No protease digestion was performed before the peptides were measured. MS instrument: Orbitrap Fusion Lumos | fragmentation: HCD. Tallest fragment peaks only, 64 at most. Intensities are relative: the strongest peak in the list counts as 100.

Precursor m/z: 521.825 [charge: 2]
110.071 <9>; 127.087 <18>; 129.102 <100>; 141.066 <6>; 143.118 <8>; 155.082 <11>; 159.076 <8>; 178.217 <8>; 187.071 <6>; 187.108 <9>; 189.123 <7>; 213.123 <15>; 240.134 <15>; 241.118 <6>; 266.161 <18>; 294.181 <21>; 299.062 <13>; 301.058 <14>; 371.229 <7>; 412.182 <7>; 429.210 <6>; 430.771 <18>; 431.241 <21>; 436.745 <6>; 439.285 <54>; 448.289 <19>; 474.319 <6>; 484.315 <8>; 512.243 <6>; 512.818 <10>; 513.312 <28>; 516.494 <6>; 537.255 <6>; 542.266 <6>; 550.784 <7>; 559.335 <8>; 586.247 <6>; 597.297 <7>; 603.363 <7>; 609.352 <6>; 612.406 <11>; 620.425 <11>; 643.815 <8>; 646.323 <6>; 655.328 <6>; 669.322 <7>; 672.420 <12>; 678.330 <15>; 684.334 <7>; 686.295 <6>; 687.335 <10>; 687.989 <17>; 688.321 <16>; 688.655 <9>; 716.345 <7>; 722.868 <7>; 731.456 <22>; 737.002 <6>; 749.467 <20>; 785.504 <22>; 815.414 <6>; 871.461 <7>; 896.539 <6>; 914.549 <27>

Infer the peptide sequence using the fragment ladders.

With m/z 521.825 and charge 2+, the precursor has a neutral mass of 1041.635 Da.

y ladder, read from the C-terminal end, beginning with water plus a proton (19.018):
y2 294.181: +275.163 = a gap (could be F + K, in either order)
y3 431.241: +137.060 = H
y4 559.335: +128.094 = K
y5 672.420: +113.085 = L/I
y6 785.504: +113.084 = L/I
y7 914.549: +129.045 = E
Difference between MH+ and the last y ion: 128.09 = K

b series (read from the N-terminus; start 1.007, a proton):
b(n) 371.229: +370.222 = a gap that this step does not resolve
b(n) 484.315: +113.086 = L/I
b(n) 612.406: +128.091 = K
b(n) 749.467: +137.061 = H
From: last b ion; to: whole peptide (MH+ - H2O); difference: 275.17 = a gap (could be F + K, in either order)

These singly charged ions give only part of the sequence: KELLKH[gap 275.163]. L is written for L/I.

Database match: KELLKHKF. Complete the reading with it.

275.163 Da is KF, whose residues add up to 275.163.
The whole peptide comes to 1041.634 Da, against 1041.635 measured.

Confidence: high, 99%
Peak annotations:
294.181,y2+ +KF
431.241,y3+ +H
559.335,y4+ +K
672.420,y5+ +L
785.504,y6+ +L
914.549,y7+ +E
371.229,b3+ +KEL
484.315,b4+ +L
612.406,b5+ +K
749.467,b6+ +H
439.285,b7++ +K
896.539,y7-H2O+
240.134,b2-H2O+
241.118,b2-NH3+
731.456,b6-H2O+
430.771,b7-NH3++
512.818,precursor-H2O++
513.312,precursor-NH3++
110.071,imm(H)